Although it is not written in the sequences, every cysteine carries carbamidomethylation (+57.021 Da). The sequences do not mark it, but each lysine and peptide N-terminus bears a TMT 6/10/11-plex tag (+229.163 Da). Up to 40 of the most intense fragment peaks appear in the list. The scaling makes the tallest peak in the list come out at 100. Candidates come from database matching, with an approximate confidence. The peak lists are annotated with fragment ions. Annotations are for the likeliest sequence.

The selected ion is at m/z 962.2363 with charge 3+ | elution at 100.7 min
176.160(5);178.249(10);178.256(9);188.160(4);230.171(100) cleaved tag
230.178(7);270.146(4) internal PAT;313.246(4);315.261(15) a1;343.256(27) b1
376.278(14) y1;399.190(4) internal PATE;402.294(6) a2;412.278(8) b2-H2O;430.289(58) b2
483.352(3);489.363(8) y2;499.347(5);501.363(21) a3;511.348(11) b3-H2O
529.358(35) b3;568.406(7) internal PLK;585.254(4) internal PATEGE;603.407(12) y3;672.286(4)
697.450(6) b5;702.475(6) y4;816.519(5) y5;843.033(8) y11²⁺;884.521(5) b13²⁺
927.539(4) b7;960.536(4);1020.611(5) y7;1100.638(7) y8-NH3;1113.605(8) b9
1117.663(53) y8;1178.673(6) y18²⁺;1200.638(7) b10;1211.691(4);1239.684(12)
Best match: ISVPATEGESPLKPGFNVNLK
Confidence: 0.99
Modified residues: only the fixed ones
Formula: C123[13C]12H221N28[15N]3O37
Monoisotopic mass: 2883.6678 Da
Precursor mass error: +6.7 ppm
Intensity explained: 86%
Species: Desulfitobacterium hafniense
Order not shown by the fragments: P4-A5, T6-E7, G8-E9, P11-K13, G15-F16

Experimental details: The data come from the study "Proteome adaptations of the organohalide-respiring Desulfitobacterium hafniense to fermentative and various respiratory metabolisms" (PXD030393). The material is from Desulfitobacterium hafniense DCB-2. Proteolysis: trypsin. The mass spectrometer used was Orbitrap Fusion Lumos, with HCD as the fragmentation method.